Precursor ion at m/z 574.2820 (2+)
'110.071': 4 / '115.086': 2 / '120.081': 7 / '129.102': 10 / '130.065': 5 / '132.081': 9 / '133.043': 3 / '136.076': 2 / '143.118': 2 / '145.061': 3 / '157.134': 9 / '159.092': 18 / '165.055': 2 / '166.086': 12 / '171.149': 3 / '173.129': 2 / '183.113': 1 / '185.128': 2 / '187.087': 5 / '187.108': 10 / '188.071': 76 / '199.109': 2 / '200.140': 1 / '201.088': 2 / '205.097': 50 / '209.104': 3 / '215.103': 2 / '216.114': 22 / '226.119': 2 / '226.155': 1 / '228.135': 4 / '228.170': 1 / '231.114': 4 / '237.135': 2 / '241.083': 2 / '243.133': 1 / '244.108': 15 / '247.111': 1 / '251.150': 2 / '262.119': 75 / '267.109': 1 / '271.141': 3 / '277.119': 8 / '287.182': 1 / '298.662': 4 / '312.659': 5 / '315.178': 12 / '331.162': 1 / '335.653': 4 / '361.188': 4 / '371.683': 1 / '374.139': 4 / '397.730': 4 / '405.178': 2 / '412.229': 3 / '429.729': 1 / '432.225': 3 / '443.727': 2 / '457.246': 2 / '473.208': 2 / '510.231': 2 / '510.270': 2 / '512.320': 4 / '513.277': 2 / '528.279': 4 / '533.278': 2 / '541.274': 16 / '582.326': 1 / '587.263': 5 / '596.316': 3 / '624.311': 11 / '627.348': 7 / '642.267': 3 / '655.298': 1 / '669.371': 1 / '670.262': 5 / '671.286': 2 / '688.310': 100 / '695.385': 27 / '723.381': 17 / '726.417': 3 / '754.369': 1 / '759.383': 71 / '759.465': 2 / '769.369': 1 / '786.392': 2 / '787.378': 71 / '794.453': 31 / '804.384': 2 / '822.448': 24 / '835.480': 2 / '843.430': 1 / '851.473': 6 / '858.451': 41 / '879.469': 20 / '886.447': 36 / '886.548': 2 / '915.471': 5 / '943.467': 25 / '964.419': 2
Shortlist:
* TGRPEM(ox)VVGW	99%
Formula: C50H78N14O15S
Calculated mass: 1146.5492 Da
Explained intensity: 63%
Backbone bonds with an ion: 7 of 9
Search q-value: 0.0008
Protein match: 26S proteasome non-ATPase regulatory subunit 14 (rpn-11, O76577)
Measured neutral mass: 1146.549 Da
Peak annotations: y1 +W = 205.097, y2 +G = 262.119, y3 +V = 361.188, b3 +TGR = 315.178, b4 +P = 412.229, b5 +E = 541.274, b5 2+ = 271.141, b6 +M(ox) = 688.310, b7 +V = 787.378, b8 +V = 886.447, b8 2+ = 443.727, b9 +G = 943.467, y1-H2O = 187.087, y2-H2O = 244.108, b6-CH4SO = 624.311, b6-NH3 = 671.286, b6-H2O 2+ = 335.653, b7-CH4SO = 723.381, b7-H2O = 769.369, b8-CH4SO = 822.448, b9-CH4SO = 879.469, a3 = 287.182, a5 = 513.277, a7 = 759.383, a8 = 858.451, a9 = 915.471, internal M(ox)V = 247.111, internal PEM(ox) = 374.139, internal PEM(ox)V = 473.208, immonium W = 159.092

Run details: Taxon: Caenorhabditis elegans. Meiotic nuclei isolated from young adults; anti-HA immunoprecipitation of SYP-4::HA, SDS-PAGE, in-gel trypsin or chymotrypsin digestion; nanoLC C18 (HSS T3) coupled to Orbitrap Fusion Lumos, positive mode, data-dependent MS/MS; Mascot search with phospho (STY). Conditions of this sample: strain: syp-4::ha(ie29); gfp::cosa-1(meIs8); genotype: HA-tagged SYP-4, GFP-tagged COSA-1; material: meiotic nuclei from germline; time: young adult (48 hours after L1); medium: peptone-enriched nematode growth medium with E. coli OP50; treatment: bait: anti-HA antibody (SYP-4::HA); extract: anti-HA immunoprecipitation, in-gel digestion. The protease used was chymotrypsin.